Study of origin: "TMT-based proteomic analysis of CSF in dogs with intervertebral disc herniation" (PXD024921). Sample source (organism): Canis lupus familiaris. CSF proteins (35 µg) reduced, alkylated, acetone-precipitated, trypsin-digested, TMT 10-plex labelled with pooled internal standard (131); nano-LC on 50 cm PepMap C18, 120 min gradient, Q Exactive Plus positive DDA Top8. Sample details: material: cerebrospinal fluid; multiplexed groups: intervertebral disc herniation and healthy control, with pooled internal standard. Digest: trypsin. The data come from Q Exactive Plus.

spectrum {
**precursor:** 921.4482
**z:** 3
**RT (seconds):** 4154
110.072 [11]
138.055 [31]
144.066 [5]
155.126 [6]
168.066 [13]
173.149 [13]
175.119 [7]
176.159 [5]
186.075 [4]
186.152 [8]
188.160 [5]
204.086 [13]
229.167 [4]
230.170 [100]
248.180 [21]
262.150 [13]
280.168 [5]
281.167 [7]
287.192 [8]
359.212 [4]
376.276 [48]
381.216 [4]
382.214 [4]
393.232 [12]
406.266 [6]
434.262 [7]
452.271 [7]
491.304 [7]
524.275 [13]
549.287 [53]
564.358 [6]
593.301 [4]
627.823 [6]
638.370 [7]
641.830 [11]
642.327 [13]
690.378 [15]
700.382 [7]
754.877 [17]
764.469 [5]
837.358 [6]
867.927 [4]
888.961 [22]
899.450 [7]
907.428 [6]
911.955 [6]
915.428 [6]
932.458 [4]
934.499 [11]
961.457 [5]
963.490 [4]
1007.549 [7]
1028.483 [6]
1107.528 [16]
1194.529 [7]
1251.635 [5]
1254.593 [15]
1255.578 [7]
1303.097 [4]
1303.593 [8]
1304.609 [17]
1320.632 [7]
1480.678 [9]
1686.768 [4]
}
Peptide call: [TMT6plex]-GFN[Deamidated]C[Carbamidomethyl]ESK[TMT6plex]PEPEETC[Carbamidomethyl]FDK[TMT6plex]
Reliability: 0.99
Elemental formula: C111[13C]12H187N24[15N]3O40S2
Mass error: +1.6 ppm
Matched intensity: 46%
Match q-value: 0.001
Precursor neutral mass: 2761.323 Da
Ions assigned:
y1 376.276
y2 491.304
y3 638.370
y5 899.450
y6 1028.483
y8 1254.593
y10 1480.678
y14(2+) 1107.528
b1 287.192
b2 434.262
b3 549.287
b7(2+) 641.830
b9(2+) 754.877
b11(2+) 867.927
a2 406.266
intact tag 230.170
b7(2+) iso1 642.327